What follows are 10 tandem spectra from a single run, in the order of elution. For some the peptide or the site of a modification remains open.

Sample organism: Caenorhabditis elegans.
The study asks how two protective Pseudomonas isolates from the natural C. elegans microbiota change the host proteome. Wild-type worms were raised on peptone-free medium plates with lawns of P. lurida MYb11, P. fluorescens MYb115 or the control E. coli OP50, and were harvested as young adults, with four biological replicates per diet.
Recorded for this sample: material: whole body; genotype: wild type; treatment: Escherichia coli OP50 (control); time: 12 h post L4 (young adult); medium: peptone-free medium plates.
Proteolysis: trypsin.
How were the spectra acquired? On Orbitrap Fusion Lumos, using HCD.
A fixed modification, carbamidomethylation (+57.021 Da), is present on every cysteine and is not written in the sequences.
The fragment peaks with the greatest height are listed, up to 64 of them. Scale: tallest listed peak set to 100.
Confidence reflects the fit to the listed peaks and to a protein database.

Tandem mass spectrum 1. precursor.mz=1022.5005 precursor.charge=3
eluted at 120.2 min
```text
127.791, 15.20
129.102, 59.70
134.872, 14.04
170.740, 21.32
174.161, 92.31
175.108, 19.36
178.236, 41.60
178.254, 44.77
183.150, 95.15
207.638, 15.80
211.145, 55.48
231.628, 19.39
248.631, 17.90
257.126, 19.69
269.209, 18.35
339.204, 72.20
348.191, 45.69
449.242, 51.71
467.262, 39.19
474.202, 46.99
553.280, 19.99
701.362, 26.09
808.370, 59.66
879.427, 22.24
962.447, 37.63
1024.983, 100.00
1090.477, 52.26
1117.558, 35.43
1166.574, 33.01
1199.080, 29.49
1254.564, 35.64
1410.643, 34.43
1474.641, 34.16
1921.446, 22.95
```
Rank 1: TTPIQQYALPLVHQGYDIM(+15.99)ACAQTGSGK selected as M+1, 0.60 or something unlisted, 0.40
Interpreted peaks:
129.102 y1-H2O+
175.108 a2+
339.204 int PIQ
348.191 y4+
449.242 y5+
808.370 y8+
962.447 y10-CH4SO+
1024.983 y19++
1254.564 y12+
1410.643 y14-CH4SO+
1474.641 y14+

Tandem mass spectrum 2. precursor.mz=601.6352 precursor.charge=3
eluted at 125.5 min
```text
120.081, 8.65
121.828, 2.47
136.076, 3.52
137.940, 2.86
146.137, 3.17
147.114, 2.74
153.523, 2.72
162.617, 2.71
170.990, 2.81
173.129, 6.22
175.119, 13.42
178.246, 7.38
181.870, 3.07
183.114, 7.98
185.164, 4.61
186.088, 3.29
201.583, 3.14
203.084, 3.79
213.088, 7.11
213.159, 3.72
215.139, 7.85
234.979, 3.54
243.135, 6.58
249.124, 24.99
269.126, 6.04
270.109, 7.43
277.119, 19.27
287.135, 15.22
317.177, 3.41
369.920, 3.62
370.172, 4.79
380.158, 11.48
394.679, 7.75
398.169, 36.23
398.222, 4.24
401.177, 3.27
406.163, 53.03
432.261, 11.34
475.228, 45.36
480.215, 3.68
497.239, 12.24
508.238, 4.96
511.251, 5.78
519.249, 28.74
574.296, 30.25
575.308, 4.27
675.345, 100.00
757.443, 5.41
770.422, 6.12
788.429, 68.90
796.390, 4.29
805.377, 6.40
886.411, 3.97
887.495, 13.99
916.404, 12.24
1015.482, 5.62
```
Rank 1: (+26.02)-SYELPDGQVITVGNER, 0.85 or something unlisted, 0.15
Error: -0.5 ppm | Bond coverage: 9 of 15 | Order not fixed by the main ion series: S1-Y2, P5-Q8, G13-E15
Interpreted peaks:
136.076 immonium Y
175.119 y1+
185.164 int VI-CO
186.088 int GQ
213.088 int PD
213.159 int VI
215.139 int IT
243.135 int EL
249.124 a2+
270.109 int PDG
277.119 b2+
287.135 y2-NH3+
398.169 int PDGQ
401.177 y3-NH3+
406.163 b3+
475.228 y4+
497.239 int PDGQV
519.249 b4+
574.296 y5+
675.345 y6+
770.422 y7-H2O+
788.429 y7+
887.495 y8+
916.404 b8+
1015.482 b9+

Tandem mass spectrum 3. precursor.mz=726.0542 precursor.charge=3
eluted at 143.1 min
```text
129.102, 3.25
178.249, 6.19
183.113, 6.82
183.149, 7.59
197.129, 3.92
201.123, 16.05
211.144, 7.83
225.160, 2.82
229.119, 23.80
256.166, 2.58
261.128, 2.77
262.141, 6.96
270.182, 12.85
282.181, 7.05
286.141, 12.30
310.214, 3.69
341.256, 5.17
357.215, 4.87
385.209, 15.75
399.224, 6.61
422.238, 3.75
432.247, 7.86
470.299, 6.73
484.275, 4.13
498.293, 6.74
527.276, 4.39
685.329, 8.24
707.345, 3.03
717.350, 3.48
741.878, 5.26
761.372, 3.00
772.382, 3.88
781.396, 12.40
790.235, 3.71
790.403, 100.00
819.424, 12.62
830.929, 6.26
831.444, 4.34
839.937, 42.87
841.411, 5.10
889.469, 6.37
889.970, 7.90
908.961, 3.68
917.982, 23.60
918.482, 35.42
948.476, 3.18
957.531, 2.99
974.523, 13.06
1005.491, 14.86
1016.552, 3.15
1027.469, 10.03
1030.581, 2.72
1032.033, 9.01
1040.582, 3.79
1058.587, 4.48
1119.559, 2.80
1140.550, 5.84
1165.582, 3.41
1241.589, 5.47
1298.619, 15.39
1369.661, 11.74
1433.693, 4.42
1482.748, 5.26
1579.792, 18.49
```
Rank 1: LDLGVVPLAGTIGEGTTQGLDK and a sodium ion in place of a proton (+21.982 Da), position not fixed by the fragments, 0.90
Organism: Caenorhabditis elegans
Interpreted peaks:
129.102 y1-H2O+
183.149 int PL-CO
197.129 int VP
201.123 a2+
211.144 int PL
229.119 b2+
256.166 int GVV
262.141 y2+
270.182 int LGV
282.181 int PLA
286.141 int DLG
310.214 int VPL
357.215 y3-H2O+
385.209 int DLGV
399.224 b4+
432.247 y4+
470.299 a5+
498.293 b5+
685.329 y14++
741.878 y15++
781.396 y16-H2O++
790.403 y16++
819.424 y8+
830.929 y17-H2O++
839.937 y17++
889.469 y18++
889.970 y18++ M+1
917.982 y19++
918.482 y19++ M+1
974.523 y20++
1027.469 y10+
1032.033 y21++
1140.550 y11+
1241.589 y12+
1298.619 y13+
1369.661 y14+
1482.748 y15+
1579.792 y16+

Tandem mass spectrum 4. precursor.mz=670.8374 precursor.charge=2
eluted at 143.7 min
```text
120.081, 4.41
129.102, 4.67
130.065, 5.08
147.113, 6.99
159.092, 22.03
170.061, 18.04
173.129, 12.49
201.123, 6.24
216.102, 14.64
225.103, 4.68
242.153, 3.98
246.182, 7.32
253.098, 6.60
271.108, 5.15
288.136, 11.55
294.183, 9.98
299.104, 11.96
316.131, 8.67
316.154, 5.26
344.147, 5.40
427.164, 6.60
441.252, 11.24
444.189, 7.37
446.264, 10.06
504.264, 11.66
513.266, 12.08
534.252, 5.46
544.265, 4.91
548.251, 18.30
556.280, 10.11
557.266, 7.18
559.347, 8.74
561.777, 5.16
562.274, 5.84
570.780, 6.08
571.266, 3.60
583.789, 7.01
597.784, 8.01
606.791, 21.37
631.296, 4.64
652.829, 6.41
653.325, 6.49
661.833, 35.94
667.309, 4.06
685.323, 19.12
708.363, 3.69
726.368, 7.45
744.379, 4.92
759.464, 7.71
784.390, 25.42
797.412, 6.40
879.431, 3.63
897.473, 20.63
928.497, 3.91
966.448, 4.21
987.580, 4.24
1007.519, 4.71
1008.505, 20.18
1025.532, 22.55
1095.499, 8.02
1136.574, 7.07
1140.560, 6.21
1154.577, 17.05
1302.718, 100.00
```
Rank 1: SLDLDSIIAEVK plus a potassium ion in place of a proton (+37.956 Da), site not determined, 0.90
Organism: Homo sapiens
Interpreted peaks:
129.102 y1-H2O+
147.113 y1+
173.129 a2+
201.123 b2+
246.182 y2+
316.154 b3+
344.147 int DLD
504.264 y9-H2O++
513.266 y9++
544.265 b5+
561.777 y10-H2O++
562.274 y10-NH3++
570.780 y10++
631.296 b6+
661.833 prec-H2O++
726.368 b7-H2O+
744.379 b7+
797.412 y7+
928.497 b9+
1007.519 y9-H2O+
1008.505 y9-NH3+
1025.532 y9+
1095.499 b10+
1140.560 y10+

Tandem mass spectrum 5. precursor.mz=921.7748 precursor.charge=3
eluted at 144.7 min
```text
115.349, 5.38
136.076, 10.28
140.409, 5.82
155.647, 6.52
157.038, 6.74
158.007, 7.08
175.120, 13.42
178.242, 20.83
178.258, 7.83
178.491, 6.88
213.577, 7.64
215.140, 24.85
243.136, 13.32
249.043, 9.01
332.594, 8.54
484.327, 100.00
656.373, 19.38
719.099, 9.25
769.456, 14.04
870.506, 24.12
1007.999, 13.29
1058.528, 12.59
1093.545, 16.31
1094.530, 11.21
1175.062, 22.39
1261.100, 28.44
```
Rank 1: LEGDYATIQVYEETSGVTIGDPVLR with a potassium ion in place of a proton (+37.956 Da); the site is not settled, 0.40 or something unlisted, 0.60
Interpreted peaks:
136.076 immonium Y
175.120 y1+
215.140 a2+
243.136 b2+
484.327 y4+
656.373 y6+
769.456 y7+
870.506 y8+
1093.545 y20++
1175.062 y21++
1261.100 y23++

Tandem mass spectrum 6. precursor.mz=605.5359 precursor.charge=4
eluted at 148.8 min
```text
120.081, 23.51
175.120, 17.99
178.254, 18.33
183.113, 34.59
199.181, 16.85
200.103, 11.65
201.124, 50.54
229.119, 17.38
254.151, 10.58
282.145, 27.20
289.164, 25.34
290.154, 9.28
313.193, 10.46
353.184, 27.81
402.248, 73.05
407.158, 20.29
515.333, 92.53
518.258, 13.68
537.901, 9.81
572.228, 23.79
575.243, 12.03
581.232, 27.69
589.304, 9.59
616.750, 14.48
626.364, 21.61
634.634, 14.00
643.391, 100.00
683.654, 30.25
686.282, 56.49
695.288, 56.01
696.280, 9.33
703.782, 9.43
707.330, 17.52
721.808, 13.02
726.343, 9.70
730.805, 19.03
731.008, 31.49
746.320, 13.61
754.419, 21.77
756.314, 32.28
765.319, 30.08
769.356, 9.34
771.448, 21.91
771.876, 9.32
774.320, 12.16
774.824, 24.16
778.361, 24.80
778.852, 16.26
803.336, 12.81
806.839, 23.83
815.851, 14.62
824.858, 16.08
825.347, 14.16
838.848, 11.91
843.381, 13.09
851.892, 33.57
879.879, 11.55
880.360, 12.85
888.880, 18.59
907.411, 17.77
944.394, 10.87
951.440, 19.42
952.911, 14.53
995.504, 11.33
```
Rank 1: EVAAFAQFGSDLDASTQQLLNR, carrying a calcium ion in place of two protons (+37.947 Da) at an undetermined site, 0.90
Organism: Caenorhabditis elegans
Interpreted peaks:
120.081 immonium F
175.120 y1+
200.103 int AQ
201.124 a2+
229.119 b2+
282.145 b3-H2O+
289.164 y2+
290.154 int AAF
353.184 b4-H2O+
402.248 y3+
515.333 y4+
518.258 b5+
589.304 b6+
626.364 y5-NH3+
643.391 y5+
754.419 y6-NH3+
769.356 y14-H2O++
771.448 y6+
778.361 y14++
843.381 y15-NH3++
851.892 y15++
907.411 y16-NH3++
951.440 y17++

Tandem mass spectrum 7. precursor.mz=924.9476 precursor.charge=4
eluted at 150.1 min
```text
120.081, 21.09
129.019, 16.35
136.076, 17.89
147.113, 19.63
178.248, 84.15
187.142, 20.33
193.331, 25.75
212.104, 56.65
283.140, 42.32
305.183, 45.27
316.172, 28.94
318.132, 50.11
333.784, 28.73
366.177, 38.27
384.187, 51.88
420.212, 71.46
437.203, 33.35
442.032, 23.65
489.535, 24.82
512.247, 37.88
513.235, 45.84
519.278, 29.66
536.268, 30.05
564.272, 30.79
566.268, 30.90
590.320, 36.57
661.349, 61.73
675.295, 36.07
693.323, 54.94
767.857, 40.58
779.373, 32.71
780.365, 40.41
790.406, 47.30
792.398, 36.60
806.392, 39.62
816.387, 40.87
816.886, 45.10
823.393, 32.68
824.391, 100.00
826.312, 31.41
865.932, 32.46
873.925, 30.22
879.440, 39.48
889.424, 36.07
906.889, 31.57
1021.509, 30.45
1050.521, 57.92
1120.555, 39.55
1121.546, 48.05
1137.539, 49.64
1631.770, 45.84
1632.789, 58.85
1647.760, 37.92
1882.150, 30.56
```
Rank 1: TTDFVELTNPATNEVIAMVPNATQAEM(+15.99)QAAVDSAK selected as M+3, 0.60 or TTDFVELTNPATNEVIAM(+15.99)VPNATQAEMQAAVDSAK selected as M+3, 0.25 or something unlisted, 0.15
The doubt is over which residue is modified.
Organism: Caenorhabditis elegans
Interpreted peaks for the leading candidate:
120.081 immonium F
147.113 y1+
283.140 int NPA
305.183 y3+
316.172 int IAM
318.132 b3+
384.187 int TNPA
420.212 y4+
512.247 int PNATQ
513.235 int PATNE
519.278 y5+
564.272 b5+
590.320 y6+
661.349 y7+
675.295 b6-H2O+
693.323 b6+
806.392 b7+
824.391 y16++
873.925 y17++
889.424 b8-H2O+
1021.509 b9+
1632.789 b15+
1647.760 y16+

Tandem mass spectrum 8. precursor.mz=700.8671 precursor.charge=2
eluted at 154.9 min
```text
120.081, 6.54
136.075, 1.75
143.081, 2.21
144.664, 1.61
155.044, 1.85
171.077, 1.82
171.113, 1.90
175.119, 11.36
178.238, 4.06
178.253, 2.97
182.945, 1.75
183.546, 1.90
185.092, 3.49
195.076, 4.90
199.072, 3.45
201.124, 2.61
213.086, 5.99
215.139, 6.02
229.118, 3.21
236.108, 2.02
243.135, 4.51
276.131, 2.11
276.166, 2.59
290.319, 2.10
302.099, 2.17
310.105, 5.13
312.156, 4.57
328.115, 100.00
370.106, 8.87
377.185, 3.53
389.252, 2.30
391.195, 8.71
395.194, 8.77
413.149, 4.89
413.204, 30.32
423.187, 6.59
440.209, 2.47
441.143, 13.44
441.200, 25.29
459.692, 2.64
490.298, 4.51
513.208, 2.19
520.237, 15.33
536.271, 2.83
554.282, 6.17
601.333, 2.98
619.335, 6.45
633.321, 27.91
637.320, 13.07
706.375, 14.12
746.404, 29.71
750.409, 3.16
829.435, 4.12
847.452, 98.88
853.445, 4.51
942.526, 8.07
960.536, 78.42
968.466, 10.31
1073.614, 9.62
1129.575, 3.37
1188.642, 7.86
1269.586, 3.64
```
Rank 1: (+26.02)-EGDILTLLESER, 0.80 or something unlisted, 0.20
Interpreted peaks:
175.119 y1+
185.092 a2+
195.076 b2-H2O+
201.124 int DI-CO
213.086 b2+
215.139 int LT
229.118 int DI
243.135 int LE
310.105 b3-H2O+
328.115 b3+
391.195 y3+
413.204 a4+
423.187 b4-H2O+
441.200 b4+
520.237 y4+
536.271 b5-H2O+
554.282 b5+
633.321 y5+
637.320 b6-H2O+
746.404 y6+
750.409 b7-H2O+
829.435 y7-H2O+
847.452 y7+
942.526 y8-H2O+
960.536 y8+
1073.614 y9+
1188.642 y10+

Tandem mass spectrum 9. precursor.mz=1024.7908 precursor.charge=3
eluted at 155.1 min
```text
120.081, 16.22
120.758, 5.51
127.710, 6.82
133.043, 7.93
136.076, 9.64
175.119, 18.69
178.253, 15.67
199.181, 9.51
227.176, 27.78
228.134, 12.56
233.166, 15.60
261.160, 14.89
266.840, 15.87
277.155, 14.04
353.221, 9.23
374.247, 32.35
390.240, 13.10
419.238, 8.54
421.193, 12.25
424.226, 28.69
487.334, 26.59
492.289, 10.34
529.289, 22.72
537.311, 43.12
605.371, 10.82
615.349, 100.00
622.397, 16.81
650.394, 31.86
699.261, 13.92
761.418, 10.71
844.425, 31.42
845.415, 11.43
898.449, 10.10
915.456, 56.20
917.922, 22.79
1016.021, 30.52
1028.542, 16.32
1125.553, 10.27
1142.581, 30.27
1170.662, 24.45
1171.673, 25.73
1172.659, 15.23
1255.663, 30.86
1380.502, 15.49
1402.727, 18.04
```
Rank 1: QDFEEN(+0.98)GSM(+15.99)ENVCLFLNLANDPTIER, 0.80 or QDFEENGSM(+15.99)EN(+0.98)VCLFLNLANDPTIER, 0.05
Organism: Caenorhabditis elegans
Interpreted peaks for the leading candidate:
120.081 immonium F
133.043 immonium C(cam)
175.119 y1+
374.247 int LFL
421.193 int CLF
615.349 y5+
844.425 y7+
915.456 y8+
1028.542 y9+
1125.553 y10-NH3+
1142.581 y10+
1255.663 y11+
1380.502 b12-NH3+
1402.727 y12+

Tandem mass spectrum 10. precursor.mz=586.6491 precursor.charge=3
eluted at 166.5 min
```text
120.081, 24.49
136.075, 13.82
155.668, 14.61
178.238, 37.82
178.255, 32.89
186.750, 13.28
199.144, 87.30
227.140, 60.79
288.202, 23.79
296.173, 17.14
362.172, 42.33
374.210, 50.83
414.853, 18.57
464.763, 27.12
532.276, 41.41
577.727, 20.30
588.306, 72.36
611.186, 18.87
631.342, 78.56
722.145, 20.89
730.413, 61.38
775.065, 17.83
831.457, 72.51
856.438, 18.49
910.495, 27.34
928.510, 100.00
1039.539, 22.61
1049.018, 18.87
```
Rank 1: (+26.02)-SIFVDLEPTVVDEIR, 0.90
Error: +0.4 ppm | Bond coverage: 9 of 14 | Order not fixed by the main ion series: S1-I2, V4-D5, L6-E7, D12-E13, I14-R15
Interpreted peaks:
120.081 immonium F
199.144 a2+
227.140 b2+
288.202 y2+
362.172 int FVD
374.210 b3+
464.763 y8++
532.276 y4+
588.306 b5+
631.342 y5+
730.413 y6+
831.457 y7+
910.495 y8-H2O+
928.510 y8+
1039.539 y9-H2O+